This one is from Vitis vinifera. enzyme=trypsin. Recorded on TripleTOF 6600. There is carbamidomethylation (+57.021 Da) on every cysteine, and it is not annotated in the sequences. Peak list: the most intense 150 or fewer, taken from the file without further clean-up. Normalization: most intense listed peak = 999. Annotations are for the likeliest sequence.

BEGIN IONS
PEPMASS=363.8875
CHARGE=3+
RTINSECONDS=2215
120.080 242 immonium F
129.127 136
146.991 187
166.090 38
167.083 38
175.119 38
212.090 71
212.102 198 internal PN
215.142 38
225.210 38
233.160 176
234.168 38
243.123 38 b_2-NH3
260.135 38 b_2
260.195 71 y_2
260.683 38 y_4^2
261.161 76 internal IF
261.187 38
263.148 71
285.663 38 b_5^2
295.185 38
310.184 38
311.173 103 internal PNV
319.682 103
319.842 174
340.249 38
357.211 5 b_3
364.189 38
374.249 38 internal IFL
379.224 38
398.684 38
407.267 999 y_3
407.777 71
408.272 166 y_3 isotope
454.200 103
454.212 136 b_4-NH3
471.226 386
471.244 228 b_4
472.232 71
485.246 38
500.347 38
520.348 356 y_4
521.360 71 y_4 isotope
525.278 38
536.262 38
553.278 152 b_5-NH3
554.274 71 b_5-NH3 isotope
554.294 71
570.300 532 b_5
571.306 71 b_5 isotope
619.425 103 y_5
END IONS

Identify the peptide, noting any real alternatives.
KMPNVIFLK
Estimated probability: 98%

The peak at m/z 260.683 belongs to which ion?
The ion y_4^2 gives the peak at m/z 260.683; it corresponds to the last 4 residues (IFLK), charge 2+.